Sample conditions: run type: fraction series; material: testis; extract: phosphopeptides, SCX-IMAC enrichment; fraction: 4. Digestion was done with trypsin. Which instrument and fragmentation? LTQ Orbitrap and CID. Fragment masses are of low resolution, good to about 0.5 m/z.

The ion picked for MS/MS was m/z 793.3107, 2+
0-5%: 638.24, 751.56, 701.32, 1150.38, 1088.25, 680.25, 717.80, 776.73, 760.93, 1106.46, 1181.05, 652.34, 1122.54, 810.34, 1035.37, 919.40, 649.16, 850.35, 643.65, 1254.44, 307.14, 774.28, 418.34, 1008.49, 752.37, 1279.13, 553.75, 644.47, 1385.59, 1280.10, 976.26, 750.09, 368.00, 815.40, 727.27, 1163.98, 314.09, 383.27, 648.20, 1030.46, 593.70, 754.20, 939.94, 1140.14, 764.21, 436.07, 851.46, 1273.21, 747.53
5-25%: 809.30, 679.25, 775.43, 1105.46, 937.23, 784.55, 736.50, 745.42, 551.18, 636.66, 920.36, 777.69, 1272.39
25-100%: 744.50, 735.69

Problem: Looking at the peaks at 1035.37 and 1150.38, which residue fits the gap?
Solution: They sit 115.01 apart, and that matches aspartate (D) (residue mass 115.03).

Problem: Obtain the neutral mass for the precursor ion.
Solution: 1584.607 Da, the result of (m/z minus 1.00728) times 2.

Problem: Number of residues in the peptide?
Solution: 14 residues long.

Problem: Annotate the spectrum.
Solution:
  307.14 y2
  383.27 b4-98
  636.66 y11(2+)
  638.24 y5
  649.16 b6
  652.34 y12-98(2+)
  679.25 b7-98
  680.25 b7-98 13C
  701.32 y12(2+)
  744.50 prec-98(2+)
  809.30 y7
  810.34 y7 13C
  850.35 b9-98
  851.46 b9-98 13C
  919.40 y8-18
  937.23 y8
  1008.49 y9
  1035.37 b10
  1105.46 y10
  1106.46 y10 13C
  1150.38 b11
  1254.44 y11-18
  1272.39 y11
  1273.21 y11 13C

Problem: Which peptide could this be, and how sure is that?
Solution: ALES[+79.9663]PAQGNSDEC[+57.0215]K [confident, 99%]

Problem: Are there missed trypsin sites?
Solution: No missed sites.

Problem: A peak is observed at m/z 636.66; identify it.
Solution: m/z 636.66 = y11(2+); the last 11 residues (SPAQGNSDECK), charge 2+.